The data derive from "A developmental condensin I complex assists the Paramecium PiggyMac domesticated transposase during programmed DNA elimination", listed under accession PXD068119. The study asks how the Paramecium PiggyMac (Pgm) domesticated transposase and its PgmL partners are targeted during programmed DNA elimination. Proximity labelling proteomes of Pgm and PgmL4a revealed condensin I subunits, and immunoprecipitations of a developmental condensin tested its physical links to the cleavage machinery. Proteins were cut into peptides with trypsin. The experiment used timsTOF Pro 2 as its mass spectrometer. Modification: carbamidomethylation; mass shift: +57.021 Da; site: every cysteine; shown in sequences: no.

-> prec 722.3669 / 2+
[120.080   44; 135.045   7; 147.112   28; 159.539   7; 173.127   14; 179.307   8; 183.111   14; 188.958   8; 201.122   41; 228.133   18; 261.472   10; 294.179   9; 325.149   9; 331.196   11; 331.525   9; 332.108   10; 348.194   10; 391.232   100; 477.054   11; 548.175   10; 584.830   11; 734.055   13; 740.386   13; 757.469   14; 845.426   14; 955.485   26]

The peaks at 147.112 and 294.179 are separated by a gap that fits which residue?
Difference 147.067, in line with phenylalanine (F) (residue mass 147.068).

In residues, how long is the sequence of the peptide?
12 amino acid residues.

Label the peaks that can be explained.
Imm-F 120.080, y1+ 147.112, b2+ 228.133, y2+ 294.179, b3-NH3+ 325.149, y3+ 391.232, y6+ 740.386, y8+ 955.485

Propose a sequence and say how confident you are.
LNNFSQSYVPFK
Conf.: 0.99
Alternative assignments: none